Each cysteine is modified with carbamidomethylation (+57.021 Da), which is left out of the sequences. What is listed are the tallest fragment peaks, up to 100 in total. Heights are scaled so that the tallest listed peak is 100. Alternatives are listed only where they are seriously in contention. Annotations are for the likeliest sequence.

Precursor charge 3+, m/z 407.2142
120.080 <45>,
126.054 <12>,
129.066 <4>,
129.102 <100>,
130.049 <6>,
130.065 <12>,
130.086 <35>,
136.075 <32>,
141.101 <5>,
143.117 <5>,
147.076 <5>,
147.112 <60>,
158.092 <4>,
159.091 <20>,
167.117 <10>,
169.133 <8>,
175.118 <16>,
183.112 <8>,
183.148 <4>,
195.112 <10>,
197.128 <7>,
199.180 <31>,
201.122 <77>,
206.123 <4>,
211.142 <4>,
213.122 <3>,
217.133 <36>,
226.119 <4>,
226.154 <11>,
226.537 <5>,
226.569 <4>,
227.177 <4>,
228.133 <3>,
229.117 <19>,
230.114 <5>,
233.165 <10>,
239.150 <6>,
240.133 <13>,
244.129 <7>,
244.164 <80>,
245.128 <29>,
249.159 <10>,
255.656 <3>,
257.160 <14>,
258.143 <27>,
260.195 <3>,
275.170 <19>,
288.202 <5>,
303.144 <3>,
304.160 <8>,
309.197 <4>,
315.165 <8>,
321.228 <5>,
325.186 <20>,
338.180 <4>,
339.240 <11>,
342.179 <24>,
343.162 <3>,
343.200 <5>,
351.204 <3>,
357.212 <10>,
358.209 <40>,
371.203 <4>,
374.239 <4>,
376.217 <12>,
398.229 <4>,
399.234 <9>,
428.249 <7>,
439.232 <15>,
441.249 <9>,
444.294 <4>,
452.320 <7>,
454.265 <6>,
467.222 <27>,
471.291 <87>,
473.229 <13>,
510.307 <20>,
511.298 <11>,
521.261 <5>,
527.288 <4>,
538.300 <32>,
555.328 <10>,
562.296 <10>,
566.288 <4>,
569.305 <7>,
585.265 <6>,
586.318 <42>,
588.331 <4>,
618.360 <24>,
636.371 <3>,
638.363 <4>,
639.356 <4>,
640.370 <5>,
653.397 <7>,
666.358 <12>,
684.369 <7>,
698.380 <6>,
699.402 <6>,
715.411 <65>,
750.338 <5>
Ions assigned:
  129.102 y1-H2O
  130.086 y1-NH3
  147.112 y1
  159.091 immonium W
  226.119 b2-H2O
  244.129 b2
  257.160 y2-H2O
  258.143 y2-NH3
  275.170 y2
  357.212 b3
  358.209 y3-H2O
  376.217 y3
  428.249 b4
  562.296 y4
Candidate sequences:
1. KDIATEWTQK - confident, 99%
PTMs: none | Theoretical neutral mass: 1218.6245 Da | Explained intensity: 24% | Bond coverage: 7 of 9 | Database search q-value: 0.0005 | Taxon: Fervidobacterium pennivorans | Precursor neutral mass: 1218.621 Da

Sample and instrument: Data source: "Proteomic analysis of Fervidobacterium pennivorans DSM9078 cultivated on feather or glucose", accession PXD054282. The sample was obtained from Fervidobacterium pennivorans DSM 9078. Recorded for this sample: strain: DSM 9078; genome: CP003260. Protease: trypsin. Instrument | Orbitrap Exploris 480.